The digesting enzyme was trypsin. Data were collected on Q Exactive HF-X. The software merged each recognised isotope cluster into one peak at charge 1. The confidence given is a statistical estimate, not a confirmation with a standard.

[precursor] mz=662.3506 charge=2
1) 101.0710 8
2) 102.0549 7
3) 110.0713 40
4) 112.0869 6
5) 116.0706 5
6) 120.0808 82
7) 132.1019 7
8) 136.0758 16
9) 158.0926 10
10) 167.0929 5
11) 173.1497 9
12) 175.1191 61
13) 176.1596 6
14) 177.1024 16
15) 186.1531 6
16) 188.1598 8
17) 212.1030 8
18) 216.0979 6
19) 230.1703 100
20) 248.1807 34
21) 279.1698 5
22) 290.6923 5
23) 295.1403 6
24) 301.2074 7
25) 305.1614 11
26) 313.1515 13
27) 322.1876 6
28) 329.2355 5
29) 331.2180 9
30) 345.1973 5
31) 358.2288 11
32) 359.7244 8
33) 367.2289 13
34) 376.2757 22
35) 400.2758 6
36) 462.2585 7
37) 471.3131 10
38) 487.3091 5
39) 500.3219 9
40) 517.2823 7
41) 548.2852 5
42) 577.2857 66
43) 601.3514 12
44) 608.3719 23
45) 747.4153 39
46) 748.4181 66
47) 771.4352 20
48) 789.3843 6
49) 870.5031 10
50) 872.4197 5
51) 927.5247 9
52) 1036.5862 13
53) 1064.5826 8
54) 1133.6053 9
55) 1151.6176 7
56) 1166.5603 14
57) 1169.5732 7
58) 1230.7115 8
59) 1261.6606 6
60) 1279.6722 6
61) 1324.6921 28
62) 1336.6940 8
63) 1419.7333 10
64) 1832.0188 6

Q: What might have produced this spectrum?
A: (tmt)-TMDPNTLFR, confident

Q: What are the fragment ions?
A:
112.0869 → Imm-R-NH3
120.0808 → Imm-F
158.0926 → y1-NH3
175.1191 → y1
230.1703 → intact tag
295.1403 → int PNT-H2O
305.1614 → y2-NH3
313.1515 → int PNT
322.1876 → y2
331.2180 → b1
462.2585 → b2
577.2857 → b3
747.4153 → y6

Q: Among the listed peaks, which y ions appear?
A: y1, y2 and y6.